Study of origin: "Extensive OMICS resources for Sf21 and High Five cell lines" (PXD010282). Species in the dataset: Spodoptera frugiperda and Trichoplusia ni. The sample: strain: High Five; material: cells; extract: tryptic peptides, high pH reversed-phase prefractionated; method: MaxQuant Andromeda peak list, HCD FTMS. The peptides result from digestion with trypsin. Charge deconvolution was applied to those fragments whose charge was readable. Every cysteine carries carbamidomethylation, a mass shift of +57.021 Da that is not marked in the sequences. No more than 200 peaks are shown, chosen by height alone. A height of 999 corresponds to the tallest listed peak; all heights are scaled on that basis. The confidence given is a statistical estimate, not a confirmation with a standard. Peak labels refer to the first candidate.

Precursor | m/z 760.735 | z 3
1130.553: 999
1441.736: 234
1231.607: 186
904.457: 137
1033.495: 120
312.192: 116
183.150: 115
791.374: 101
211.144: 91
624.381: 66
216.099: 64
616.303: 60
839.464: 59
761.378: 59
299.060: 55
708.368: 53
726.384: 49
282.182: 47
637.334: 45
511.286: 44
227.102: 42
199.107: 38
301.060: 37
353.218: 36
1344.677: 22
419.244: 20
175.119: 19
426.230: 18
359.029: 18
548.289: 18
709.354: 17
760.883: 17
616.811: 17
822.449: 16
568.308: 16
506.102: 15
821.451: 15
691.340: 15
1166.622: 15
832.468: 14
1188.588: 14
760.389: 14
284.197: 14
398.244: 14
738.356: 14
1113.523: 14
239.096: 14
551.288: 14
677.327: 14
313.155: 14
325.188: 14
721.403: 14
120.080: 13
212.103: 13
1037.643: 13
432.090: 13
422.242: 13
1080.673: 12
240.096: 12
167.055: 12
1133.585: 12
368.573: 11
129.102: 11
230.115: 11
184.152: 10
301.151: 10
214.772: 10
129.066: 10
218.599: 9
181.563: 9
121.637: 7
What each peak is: 175.119 is y1, 183.150 is int PI-CO, 184.152 is int PI-CO iso1, 199.107 is int TP, 211.144 is int PI, 212.103 is int NP, 216.099 is b2, 227.102 is int PE, 230.115 is int AAS, 282.182 is int PIA, 301.151 is int AASA, 312.192 is int PIT, 313.155 is b3, 325.188 is int NPI, 353.218 is int PIAA, 419.244 is y3, 426.230 is b4, 511.286 is int PIAASA, 548.289 is y4, 551.288 is b6-NH3, 568.308 is b6, 616.303 is y10^2+, 637.334 is b7-H2O, 677.327 is y5, 708.368 is b8-H2O, 709.354 is b8-NH3, 726.384 is b8, 791.374 is y6, 821.451 is b9-H2O, 822.449 is b9-NH3, 839.464 is b9, 904.457 is y7, 1033.495 is y8, 1113.523 is y9-NH3, 1130.553 is y9, 1231.607 is y10, 1344.677 is y11, 1441.736 is y12
Peptide matches:
#1 TNPIAASALPITPELNEEMIR (confidence 99%)
Modified residues: none
Calculated monoisotopic mass: 2279.1831 Da
Intensity explained: 83%
Cleavages seen: 16 of 20
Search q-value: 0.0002